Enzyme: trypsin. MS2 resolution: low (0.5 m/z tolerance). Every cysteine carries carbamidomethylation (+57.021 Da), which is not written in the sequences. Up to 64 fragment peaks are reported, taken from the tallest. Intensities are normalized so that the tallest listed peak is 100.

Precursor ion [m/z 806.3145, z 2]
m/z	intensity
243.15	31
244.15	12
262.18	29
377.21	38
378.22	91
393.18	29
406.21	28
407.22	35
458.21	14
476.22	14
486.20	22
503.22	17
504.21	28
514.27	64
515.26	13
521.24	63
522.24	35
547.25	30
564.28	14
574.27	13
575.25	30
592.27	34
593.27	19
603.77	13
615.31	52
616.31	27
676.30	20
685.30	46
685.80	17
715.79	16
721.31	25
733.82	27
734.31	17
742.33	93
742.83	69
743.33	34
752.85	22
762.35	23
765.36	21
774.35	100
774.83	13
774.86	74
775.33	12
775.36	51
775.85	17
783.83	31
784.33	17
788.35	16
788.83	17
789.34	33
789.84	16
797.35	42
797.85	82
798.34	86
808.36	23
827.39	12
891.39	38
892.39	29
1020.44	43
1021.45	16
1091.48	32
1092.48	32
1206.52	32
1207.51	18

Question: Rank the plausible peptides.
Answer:
#1 GANYDAEEM[Oxidation]THDDK | very high

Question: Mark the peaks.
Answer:
243.15  b3+
262.18  y2+
377.21  y3+
378.22  a4+
406.21  b4+
503.22  b5-H2O+
504.21  b5-NH3+
514.27  y4+
515.26  y4+ M+1
521.24  b5+
564.28  a6+
574.27  b6-H2O+
575.25  b6-NH3+
592.27  b6+
603.77  y10++
615.31  y5+
616.31  y5+ M+1
685.30  y11++
721.31  b7+
742.33  y12++
762.35  y6+
797.35  parent-H2O++
891.39  y7+
1020.44  y8+
1021.45  y8+ M+1
1091.48  y9+
1206.52  y10+
1207.51  y10+ M+1

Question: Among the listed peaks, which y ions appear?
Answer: y2, y3, y4, y5, y6, y7, y8, y9, y10, y11 and y12.

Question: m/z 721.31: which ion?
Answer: The peak at m/z 721.31 is the ion b7+, which here means the first 7 residues (GANYDAE), charge 1+.

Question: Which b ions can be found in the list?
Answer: b3, b4, b5, b6 and b7.